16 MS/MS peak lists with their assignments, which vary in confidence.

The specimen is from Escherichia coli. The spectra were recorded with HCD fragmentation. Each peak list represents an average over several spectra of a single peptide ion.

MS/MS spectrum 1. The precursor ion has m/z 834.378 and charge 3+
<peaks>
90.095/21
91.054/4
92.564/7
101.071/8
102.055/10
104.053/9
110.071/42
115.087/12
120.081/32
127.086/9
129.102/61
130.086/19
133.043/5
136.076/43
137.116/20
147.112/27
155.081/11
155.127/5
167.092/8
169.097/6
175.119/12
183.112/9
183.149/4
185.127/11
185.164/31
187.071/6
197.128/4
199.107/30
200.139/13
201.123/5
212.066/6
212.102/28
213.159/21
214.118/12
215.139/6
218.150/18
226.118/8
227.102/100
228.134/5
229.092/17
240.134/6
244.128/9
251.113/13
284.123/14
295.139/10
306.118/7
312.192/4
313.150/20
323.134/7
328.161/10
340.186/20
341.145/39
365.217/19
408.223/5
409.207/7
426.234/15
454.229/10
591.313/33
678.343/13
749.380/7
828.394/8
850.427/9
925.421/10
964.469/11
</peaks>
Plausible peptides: {"GGPEIVNNLGC(+57.02)ADCHNTASPEFAK": "90%"}
Annotated peaks: {"y(1)": 147.112, "y(2)": 218.150, "y(3)": 365.217, "y(3)^2": 183.112, "y(5)": 591.313, "y(6)": 678.343, "y(7)": 749.380, "y(8)": 850.427, "y(9)": 964.469, "b(3)": 212.102, "b(4)": 341.145, "b(5)": 454.229, "y(1)-18": 129.102, "y(1)-17": 130.086, "y(2)-18": 200.139, "y(2)-17": 201.123, "b(4)-18": 323.134, "a(4)": 313.150, "a(5)": 426.234, "int. GPE": 284.123, "int. VNN": 328.161, "int. PEI": 340.186, "imm E": 102.055, "imm H": 110.071, "imm F": 120.081, "imm C(cam)": 133.043}

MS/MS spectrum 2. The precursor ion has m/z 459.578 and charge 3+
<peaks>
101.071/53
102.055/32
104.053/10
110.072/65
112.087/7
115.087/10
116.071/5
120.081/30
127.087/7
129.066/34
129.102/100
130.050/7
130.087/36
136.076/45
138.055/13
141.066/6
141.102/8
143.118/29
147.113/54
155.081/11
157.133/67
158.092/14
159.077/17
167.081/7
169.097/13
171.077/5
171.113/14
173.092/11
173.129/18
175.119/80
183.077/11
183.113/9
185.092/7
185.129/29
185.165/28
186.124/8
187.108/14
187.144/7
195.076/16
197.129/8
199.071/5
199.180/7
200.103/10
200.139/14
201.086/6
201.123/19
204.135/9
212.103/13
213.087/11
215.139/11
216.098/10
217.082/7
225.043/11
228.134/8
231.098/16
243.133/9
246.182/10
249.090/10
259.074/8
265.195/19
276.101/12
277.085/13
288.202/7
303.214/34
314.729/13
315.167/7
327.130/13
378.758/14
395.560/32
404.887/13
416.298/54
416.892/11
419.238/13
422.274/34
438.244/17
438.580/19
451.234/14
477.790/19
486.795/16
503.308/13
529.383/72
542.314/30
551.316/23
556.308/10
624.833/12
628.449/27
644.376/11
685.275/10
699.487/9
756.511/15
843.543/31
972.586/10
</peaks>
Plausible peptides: {"GAM(+15.99)EESGAVLIKR": "99%"}
Annotated peaks: {"y(1)": 175.119, "y(2)": 303.214, "y(3)": 416.298, "y(4)": 529.383, "y(4)^2": 265.195, "y(5)": 628.449, "y(5)^2": 314.729, "y(6)": 699.487, "y(7)": 756.511, "y(7)^2": 378.758, "y(8)": 843.543, "y(8)^2": 422.274, "y(9)": 972.586, "y(9)^2": 486.795, "y(10)^2": 551.316, "y(11)^2": 624.833, "y(11)^3": 416.892, "b(2)": 129.066, "b(3)": 276.101, "y(1)-17": 158.092, "y(3)-17^2": 200.139, "y(9)-18^2": 477.790, "y(10)-18^2": 542.314, "b(3)-64": 212.103, "b(8)-64": 685.275, "a(2)": 101.071, "parent-64^3": 438.244, "int. SGA": 216.098, "int. GAV": 228.134, "int. SGAV": 315.167, "imm E": 102.055, "imm M": 104.053, "imm R-17": 112.087, "parent-64^3 13C": 438.580}

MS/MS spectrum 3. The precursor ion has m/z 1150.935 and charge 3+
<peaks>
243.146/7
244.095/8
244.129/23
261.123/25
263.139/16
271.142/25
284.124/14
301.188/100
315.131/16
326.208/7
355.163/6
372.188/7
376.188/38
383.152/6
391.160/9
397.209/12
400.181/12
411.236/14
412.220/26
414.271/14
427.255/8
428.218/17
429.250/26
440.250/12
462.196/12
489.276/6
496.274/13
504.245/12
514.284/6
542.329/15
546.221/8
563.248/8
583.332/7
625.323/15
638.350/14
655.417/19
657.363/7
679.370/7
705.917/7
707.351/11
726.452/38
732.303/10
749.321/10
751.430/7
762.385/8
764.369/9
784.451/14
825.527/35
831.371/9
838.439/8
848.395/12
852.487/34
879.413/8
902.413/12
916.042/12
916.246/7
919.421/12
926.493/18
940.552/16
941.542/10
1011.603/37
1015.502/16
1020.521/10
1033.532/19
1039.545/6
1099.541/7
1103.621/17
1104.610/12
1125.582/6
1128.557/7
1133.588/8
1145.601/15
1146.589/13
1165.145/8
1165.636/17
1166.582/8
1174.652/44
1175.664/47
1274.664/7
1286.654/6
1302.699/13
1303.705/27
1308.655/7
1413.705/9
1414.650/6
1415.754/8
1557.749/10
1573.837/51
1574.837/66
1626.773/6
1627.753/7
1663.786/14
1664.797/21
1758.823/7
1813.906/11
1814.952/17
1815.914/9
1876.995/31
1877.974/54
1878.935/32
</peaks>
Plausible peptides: {"GAEGLNN(+0.98)VITLSTFRNAEFLQAYGVAIADGPLK": "40%", "GAEGLN(+0.98)NVITLSTFRNAEFLQAYGVAIADGPLK": "25%", "GAEGLNNVITLSTFRN(+0.98)AEFLQAYGVAIADGPLK": "20%"}
Annotated peaks, assuming the first: {"y(4)": 414.271, "y(8)": 784.451, "y(10)": 940.552, "y(11)": 1103.621, "y(12)": 1174.652, "y(13)": 1302.699, "y(14)": 1415.754, "y(18)": 1876.995, "b(4)": 315.131, "b(5)": 428.218, "b(15)": 1574.837, "b(15)-17": 1557.749, "y(10) 13C": 941.542, "y(11) 13C": 1104.610, "y(12) 13C": 1175.664, "y(18) 13C": 1877.974}

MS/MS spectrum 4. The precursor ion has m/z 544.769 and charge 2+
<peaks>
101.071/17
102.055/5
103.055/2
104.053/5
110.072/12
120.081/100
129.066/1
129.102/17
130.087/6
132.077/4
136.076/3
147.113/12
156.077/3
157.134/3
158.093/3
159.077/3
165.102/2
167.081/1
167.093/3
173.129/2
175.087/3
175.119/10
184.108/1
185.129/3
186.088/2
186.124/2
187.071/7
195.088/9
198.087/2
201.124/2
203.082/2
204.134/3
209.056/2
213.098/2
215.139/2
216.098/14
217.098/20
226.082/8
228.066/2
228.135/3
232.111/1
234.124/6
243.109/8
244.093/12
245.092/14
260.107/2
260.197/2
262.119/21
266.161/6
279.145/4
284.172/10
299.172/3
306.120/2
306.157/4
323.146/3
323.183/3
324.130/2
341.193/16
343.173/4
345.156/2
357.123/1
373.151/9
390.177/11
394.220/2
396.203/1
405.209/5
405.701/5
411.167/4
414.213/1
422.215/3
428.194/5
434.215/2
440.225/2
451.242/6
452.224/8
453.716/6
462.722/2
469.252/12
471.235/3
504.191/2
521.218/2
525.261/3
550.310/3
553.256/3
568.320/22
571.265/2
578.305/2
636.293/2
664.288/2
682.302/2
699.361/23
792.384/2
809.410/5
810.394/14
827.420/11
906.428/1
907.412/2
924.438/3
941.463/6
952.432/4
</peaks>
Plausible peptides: {"FNQMVQGHK": "99%"}
Annotated peaks: {"y(1)": 147.113, "y(2)": 284.172, "y(3)": 341.193, "y(4)": 469.252, "y(5)": 568.320, "y(6)": 699.361, "y(7)": 827.420, "y(7)^2": 414.213, "y(8)": 941.463, "y(8)^2": 471.235, "b(2)": 262.119, "b(3)": 390.177, "b(4)": 521.218, "y(1)-18": 129.102, "y(1)-17": 130.087, "y(2)-18": 266.161, "y(3)-18": 323.183, "y(4)-18": 451.242, "y(4)-17": 452.224, "y(7)-17": 810.394, "y(7)-17^2": 405.701, "b(2)-17": 245.092, "b(3)-17": 373.151, "b(4)-17": 504.191, "a(2)": 234.124, "int. QG-28": 158.093, "int. GH-28": 167.093, "int. QG": 186.088, "int. GH": 195.088, "int. VQ": 228.135, "int. QM-28": 232.111, "int. NQ": 243.109, "int. QM": 260.107, "int. QGH": 323.146, "int. VQGH": 422.215, "imm Q": 101.071, "imm M": 104.053, "imm H": 110.072, "imm F": 120.081}

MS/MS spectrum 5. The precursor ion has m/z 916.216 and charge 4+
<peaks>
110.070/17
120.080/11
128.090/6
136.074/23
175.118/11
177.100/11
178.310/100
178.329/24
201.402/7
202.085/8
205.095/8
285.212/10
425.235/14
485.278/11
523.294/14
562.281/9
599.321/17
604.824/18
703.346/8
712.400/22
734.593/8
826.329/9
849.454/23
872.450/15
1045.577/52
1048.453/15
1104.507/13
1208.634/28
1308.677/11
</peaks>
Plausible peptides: {"GFEEIC(+57.02)QALADIATTHQDIQIVYPVHLNPNVR": "90%"}
Annotated peaks: {"y(1)": 175.118, "y(4)": 485.278, "y(5)": 599.321, "y(6)": 712.400, "y(7)": 849.454, "y(7)^2": 425.235, "y(9)": 1045.577, "y(9)^2": 523.294, "y(10)": 1208.634, "y(10)^2": 604.824, "b(2)": 205.095, "b(9)": 1048.453, "a(2)": 177.100, "imm H": 110.070, "imm F": 120.080, "imm Y": 136.074}

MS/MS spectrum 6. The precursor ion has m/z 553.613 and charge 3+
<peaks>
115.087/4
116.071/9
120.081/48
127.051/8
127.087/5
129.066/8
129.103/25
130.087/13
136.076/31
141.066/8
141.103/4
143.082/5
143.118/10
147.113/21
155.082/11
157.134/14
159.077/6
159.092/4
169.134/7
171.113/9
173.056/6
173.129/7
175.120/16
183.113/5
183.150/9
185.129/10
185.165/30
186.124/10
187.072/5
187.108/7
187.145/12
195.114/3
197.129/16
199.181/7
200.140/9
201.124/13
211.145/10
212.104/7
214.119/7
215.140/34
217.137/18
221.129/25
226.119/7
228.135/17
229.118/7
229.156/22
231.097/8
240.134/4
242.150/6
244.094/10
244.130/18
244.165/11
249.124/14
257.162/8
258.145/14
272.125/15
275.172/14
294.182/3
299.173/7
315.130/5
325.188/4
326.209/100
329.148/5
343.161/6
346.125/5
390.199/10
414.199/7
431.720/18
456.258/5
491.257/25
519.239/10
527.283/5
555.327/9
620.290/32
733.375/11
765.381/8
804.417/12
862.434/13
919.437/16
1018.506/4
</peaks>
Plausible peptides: {"GDVAALNVDALTEDQK": "99%"}
Annotated peaks: {"y(1)": 147.113, "y(2)": 275.172, "y(3)": 390.199, "y(4)": 519.239, "y(5)": 620.290, "y(6)": 733.375, "y(7)": 804.417, "y(8)": 919.437, "y(9)": 1018.506, "b(2)": 173.056, "b(3)": 272.125, "b(4)": 343.161, "b(5)": 414.199, "b(6)": 527.283, "y(1)-18": 129.103, "y(1)-17": 130.087, "y(2)-18": 257.162, "y(2)-17": 258.145, "a(3)": 244.130, "int. VAA": 242.150, "int. ALN": 299.173, "int. NVD": 329.148, "int. TED": 346.125}

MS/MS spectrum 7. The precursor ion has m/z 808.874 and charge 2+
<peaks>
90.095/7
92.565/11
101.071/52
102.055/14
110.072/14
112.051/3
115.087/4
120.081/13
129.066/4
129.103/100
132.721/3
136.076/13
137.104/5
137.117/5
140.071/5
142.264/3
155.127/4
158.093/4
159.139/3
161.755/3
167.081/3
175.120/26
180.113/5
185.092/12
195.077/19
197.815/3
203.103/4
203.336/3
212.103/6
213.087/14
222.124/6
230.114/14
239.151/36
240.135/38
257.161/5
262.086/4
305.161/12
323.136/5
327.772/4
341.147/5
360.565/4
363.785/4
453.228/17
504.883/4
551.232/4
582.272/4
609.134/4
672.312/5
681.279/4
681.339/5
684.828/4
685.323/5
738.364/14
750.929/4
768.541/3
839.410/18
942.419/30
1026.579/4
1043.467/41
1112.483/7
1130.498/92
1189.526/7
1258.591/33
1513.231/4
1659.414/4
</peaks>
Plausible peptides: {"ETQKSTCTGVEMFR": "99%"}
Annotated peaks: {"y(1)": 175.120, "y(3)": 453.228, "y(4)": 582.272, "y(5)": 681.339, "y(6)": 738.364, "y(7)": 839.410, "y(8)": 942.419, "y(9)": 1043.467, "y(10)": 1130.498, "y(11)": 1258.591, "y(1)-17": 158.093, "y(2)-17": 305.161, "y(10)-18": 1112.483, "y(12)-18^2": 684.828, "y(12)-17^2": 685.323, "b(2)-18": 213.087, "b(3)-18": 341.147, "a(1)": 102.055, "a(2)": 203.103, "int. TQ-18": 212.103, "int. TQ": 230.114, "int. QK": 257.161, "int. CTG": 262.086, "imm Q": 101.071, "imm F": 120.081}

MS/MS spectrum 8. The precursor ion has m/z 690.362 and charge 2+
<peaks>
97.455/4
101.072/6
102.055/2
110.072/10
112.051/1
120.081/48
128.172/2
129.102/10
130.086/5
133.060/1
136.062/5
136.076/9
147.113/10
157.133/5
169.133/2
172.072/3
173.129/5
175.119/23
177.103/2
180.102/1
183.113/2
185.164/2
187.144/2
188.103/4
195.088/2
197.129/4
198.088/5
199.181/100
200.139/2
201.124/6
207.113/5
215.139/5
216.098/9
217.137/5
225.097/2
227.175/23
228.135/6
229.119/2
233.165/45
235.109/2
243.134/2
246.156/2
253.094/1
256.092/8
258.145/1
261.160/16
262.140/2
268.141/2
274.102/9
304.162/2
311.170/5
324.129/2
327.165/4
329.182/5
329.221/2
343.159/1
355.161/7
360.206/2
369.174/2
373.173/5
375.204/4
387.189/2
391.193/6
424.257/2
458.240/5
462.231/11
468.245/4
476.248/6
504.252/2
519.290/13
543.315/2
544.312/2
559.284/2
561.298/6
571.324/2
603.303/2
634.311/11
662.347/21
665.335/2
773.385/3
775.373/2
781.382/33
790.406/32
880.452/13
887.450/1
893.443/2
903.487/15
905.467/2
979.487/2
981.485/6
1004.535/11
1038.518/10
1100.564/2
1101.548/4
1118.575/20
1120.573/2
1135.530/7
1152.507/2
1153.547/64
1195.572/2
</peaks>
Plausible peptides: {"FLN(+0.98)TLQTVASER": "99%"}
Annotated peaks: {"y(1)": 175.119, "y(2)": 304.162, "y(3)": 391.193, "y(4)": 462.231, "y(5)": 561.298, "y(6)": 662.347, "y(7)": 790.406, "y(8)": 903.487, "y(9)": 1004.535, "b(2)": 261.160, "y(7)-17": 773.385, "y(7)-17^2": 387.189, "y(10)-18": 1101.548, "a(2)": 233.165, "int. VAS": 258.145, "int. QTV-18": 311.170, "int. QTV": 329.182, "imm Q": 101.072, "imm E": 102.055, "imm F": 120.081}

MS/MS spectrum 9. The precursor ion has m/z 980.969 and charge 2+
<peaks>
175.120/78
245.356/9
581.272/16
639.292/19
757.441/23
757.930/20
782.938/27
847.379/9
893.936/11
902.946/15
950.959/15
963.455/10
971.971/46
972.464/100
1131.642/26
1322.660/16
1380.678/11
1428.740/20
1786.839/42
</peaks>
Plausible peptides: {"FGYRDSIFKHEYQDR": "90%"}
Annotated peaks: {"y(1)": 175.120, "y(4)": 581.272, "y(6)": 847.379, "y(10)": 1322.660, "b(5)": 639.292, "b(11)": 1380.678, "b(14)": 1786.839, "parent-18^2": 971.971, "parent-17^2": 972.464}

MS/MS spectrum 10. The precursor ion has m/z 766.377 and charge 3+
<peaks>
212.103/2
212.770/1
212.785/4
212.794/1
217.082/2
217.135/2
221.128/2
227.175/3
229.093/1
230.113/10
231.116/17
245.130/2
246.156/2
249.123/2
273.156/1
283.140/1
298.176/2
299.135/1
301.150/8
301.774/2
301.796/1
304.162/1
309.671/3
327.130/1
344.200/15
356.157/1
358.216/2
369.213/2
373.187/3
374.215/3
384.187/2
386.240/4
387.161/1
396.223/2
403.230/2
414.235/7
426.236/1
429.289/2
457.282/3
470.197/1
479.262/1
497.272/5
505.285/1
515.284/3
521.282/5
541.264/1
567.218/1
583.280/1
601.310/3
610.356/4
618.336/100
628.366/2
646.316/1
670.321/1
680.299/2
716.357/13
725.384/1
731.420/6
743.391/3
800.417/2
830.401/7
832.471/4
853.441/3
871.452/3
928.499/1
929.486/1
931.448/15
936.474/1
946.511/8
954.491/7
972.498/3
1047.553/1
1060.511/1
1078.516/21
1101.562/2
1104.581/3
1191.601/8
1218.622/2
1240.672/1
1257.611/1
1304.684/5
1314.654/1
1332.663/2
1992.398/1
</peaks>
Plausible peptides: {"GASFSAQTTLNN(+0.98)GTNTIPFQAR": "80%", "GASFSAQTTLN(+0.98)NGTNTIPFQAR": "10%"}
Annotated peaks, assuming the first: {"y(2)": 246.156, "y(3)": 374.215, "y(4)": 521.282, "y(5)": 618.336, "y(5)^2": 309.671, "y(6)": 731.420, "y(7)": 832.471, "y(8)": 946.511, "y(9)": 1047.553, "y(10)": 1104.581, "b(11)": 1078.516, "y(5)-17": 601.310, "y(8)-18": 928.499, "y(8)-17": 929.486, "b(11)-18": 1060.511, "int. QT-18": 212.103, "int. PF-28": 217.135, "int. QT": 230.113, "int. PF": 245.130, "int. AQT-18": 283.140, "int. AQT": 301.150, "int. IPF": 358.216, "int. PFQ": 373.187, "int. NTIP": 426.236}

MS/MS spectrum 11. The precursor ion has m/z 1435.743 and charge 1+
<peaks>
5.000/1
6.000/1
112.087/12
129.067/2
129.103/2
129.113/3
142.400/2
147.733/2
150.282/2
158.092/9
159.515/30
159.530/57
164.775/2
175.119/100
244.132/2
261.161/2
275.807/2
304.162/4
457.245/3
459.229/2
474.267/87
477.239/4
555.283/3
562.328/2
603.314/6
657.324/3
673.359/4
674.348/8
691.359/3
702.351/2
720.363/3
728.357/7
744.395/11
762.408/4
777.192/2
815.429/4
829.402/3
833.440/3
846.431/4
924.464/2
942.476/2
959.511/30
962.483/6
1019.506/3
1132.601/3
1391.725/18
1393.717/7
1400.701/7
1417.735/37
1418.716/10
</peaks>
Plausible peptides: {"FLSELTAAEGLER": "99%"}
Annotated peaks: {"y(1)": 175.119, "y(2)": 304.162, "y(4)": 474.267, "y(5)": 603.314, "y(6)": 674.348, "y(8)": 846.431, "y(9)": 959.511, "b(2)": 261.161, "b(4)": 477.239, "b(6)": 691.359, "b(7)": 762.408, "b(8)": 833.440, "b(9)": 962.483, "b(10)": 1019.506, "b(11)": 1132.601, "y(6)-17": 657.324, "y(7)-17": 728.357, "y(8)-17": 829.402, "y(9)-17": 942.476, "b(6)-18": 673.359, "b(7)-18": 744.395, "b(8)-18": 815.429, "parent-18": 1417.735, "parent-17": 1418.716, "int. TAA": 244.132, "imm R-17": 112.087, "imm R": 129.113}

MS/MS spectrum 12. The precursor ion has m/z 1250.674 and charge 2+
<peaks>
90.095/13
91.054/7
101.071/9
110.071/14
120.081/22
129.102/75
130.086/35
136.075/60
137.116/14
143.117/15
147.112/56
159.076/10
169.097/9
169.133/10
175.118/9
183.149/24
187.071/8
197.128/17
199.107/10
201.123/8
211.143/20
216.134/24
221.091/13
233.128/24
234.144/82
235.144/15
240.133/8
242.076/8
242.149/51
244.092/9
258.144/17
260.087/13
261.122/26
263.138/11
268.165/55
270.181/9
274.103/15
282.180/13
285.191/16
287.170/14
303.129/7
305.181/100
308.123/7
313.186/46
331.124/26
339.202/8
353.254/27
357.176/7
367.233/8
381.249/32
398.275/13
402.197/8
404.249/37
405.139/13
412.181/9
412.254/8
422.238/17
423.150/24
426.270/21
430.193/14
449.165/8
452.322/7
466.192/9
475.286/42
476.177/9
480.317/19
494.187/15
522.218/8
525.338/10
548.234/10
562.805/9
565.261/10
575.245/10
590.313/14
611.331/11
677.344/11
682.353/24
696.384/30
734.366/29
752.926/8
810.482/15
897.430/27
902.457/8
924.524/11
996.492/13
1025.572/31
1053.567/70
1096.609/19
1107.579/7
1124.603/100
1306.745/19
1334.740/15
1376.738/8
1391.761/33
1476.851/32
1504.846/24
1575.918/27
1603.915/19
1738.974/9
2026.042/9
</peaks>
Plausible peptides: {"GALALVERNEAPLGIVYGSDAVASK": "99%"}
Annotated peaks: {"y(1)": 147.112, "y(2)": 234.144, "y(3)": 305.181, "y(4)": 404.249, "y(5)": 475.286, "y(6)": 590.313, "y(7)": 677.344, "y(8)": 734.366, "y(9)": 897.430, "y(10)": 996.492, "y(14)": 1376.738, "b(3)": 242.149, "b(4)": 313.186, "b(5)": 426.270, "b(6)": 525.338, "b(8)": 810.482, "b(9)": 924.524, "b(10)": 1053.567, "b(11)": 1124.603, "b(12)^2": 611.331, "b(13)": 1334.740, "b(14)": 1391.761, "b(14)^2": 696.384, "b(15)": 1504.846, "b(15)^2": 752.926, "b(16)": 1603.915, "b(20)": 2026.042, "y(1)-18": 129.102, "y(1)-17": 130.086, "y(2)-18": 216.134, "y(3)-18": 287.170, "b(11)-17": 1107.579, "a(2)": 101.071, "a(4)": 285.191, "a(5)": 398.275, "a(10)": 1025.572, "a(11)": 1096.609, "a(13)": 1306.745, "a(15)": 1476.851, "a(16)": 1575.918, "int. AS": 159.076, "int. AP": 169.097, "int. PL-28": 183.149, "int. DA": 187.071, "int. PL": 211.143, "int. YG": 221.091, "int. VY-28": 235.144, "int. VAS-18": 240.133, "int. GSD-18": 242.076, "int. NE": 244.092, "int. VAS": 258.144, "int. GSD": 260.087, "int. VY": 263.138, "int. PLG": 268.165, "int. GIV": 270.181, "int. SDA": 274.103, "int. APL": 282.180, "int. YGS": 308.123, "int. GSDA": 331.124, "int. APLG": 339.202, "int. DAVA": 357.176, "int. PLGI": 381.249, "int. NEAP": 412.181, "int. YGSD": 423.150, "int. PLGIV": 480.317, "imm Y": 136.075}

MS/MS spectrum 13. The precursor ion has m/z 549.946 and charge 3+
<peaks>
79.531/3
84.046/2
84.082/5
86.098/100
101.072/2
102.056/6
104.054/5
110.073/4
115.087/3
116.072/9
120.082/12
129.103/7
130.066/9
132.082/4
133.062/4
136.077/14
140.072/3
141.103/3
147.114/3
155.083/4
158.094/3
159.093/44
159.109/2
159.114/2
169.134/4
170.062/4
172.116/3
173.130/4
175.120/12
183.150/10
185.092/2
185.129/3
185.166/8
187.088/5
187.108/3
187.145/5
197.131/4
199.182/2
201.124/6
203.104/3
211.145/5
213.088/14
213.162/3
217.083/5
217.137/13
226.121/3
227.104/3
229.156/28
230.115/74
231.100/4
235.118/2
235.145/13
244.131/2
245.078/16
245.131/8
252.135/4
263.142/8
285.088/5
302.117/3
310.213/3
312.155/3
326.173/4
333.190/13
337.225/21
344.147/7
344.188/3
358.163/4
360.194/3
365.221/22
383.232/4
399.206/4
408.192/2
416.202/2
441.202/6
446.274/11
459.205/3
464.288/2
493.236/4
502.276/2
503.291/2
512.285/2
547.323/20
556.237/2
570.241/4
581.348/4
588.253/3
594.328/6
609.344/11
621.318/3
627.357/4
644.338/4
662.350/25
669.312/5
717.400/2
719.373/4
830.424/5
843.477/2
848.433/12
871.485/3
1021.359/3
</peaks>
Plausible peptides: {"ETIDEVLWDTLSAR": "99%"}
Annotated peaks: {"y(1)": 175.120, "y(3)": 333.190, "y(4)": 446.274, "y(5)": 547.323, "y(6)": 662.350, "y(7)": 848.433, "b(2)": 231.100, "b(3)": 344.188, "b(4)": 459.205, "b(5)": 588.253, "y(1)-17": 158.094, "y(6)-18": 644.338, "y(7)-18": 830.424, "y(7)-17^2": 416.202, "b(2)-18": 213.088, "b(3)-18": 326.173, "b(4)-18": 441.202, "b(5)-18": 570.241, "b(6)-18": 669.312, "a(1)": 102.056, "a(2)": 203.104, "int. DEV": 344.147, "int. IDE": 358.163, "imm E-18": 84.046, "imm L/I": 86.098, "imm W": 159.093}

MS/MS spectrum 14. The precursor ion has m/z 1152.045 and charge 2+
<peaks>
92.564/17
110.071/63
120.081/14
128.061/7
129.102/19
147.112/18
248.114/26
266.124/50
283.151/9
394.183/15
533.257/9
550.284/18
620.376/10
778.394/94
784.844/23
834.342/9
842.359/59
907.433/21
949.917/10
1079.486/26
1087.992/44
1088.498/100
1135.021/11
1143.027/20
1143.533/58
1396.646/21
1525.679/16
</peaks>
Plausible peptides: {"GAHQRLDEGCTERDDVNFLK": "90%"}
Annotated peaks: {"y(1)": 147.112, "y(5)": 620.376, "y(12)": 1396.646, "y(13)": 1525.679, "b(3)": 266.124, "b(4)": 394.183, "b(5)": 550.284, "b(7)": 778.394, "b(8)": 907.433, "b(14)^2": 784.844, "b(15)^2": 842.359, "y(1)-18": 129.102, "b(3)-18": 248.114, "b(5)-17": 533.257, "parent-18^2": 1143.027, "parent-17^2": 1143.533, "imm H": 110.071, "imm F": 120.081}

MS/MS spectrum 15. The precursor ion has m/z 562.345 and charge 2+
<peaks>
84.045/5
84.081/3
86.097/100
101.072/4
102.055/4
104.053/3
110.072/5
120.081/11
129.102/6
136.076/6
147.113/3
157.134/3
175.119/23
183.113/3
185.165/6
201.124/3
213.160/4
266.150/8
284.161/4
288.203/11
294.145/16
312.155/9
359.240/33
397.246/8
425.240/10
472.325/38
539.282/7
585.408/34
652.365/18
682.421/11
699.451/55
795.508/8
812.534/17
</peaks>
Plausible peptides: {"E(-18.01)TVLNLLALR": "99%"}
Annotated peaks: {"y(1)": 175.119, "y(2)": 288.203, "y(3)": 359.240, "y(4)": 472.325, "y(5)": 585.408, "y(6)": 699.451, "y(7)": 812.534, "b(3)": 312.155, "b(4)": 425.240, "b(5)": 539.282, "b(6)": 652.365, "y(6)-17": 682.421, "y(7)-17": 795.508, "b(3)-18": 294.145, "a(1)": 84.045, "a(3)": 284.161, "a(4)": 397.246, "int. TV-18": 183.113, "int. VL-28": 185.165, "int. TV": 201.124, "int. VL": 213.160, "imm L/I": 86.097}

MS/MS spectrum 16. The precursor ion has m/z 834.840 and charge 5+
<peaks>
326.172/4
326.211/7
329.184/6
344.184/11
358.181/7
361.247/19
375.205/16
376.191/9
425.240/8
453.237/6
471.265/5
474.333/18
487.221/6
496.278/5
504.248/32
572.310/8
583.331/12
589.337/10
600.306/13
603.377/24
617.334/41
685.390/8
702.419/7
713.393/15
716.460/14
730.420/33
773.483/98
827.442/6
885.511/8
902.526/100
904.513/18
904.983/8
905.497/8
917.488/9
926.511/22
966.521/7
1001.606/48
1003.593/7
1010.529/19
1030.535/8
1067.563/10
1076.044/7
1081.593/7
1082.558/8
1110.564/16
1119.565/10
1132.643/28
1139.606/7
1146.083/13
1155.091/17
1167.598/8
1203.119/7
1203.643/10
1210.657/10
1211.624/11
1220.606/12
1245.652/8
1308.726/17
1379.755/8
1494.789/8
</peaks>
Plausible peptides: {"FINELLPVIDSLDRALEVADKANPDMSAMVEGIELTLK": "90%"}
Annotated peaks: {"y(3)": 361.247, "y(4)": 474.333, "y(5)": 603.377, "y(6)": 716.460, "y(7)": 773.483, "y(8)": 902.526, "y(9)": 1001.606, "y(10)": 1132.643, "b(3)": 375.205, "b(4)": 504.248, "b(5)": 617.334, "b(6)": 730.420, "b(3)-17": 358.181, "b(4)-17": 487.221, "b(5)-17": 600.306, "b(6)-17": 713.393, "b(24)-18^2": 1308.726, "a(5)": 589.337, "a(6)": 702.419, "int. ELT-18": 326.172, "int. ELT": 344.184, "int. PVID": 425.240}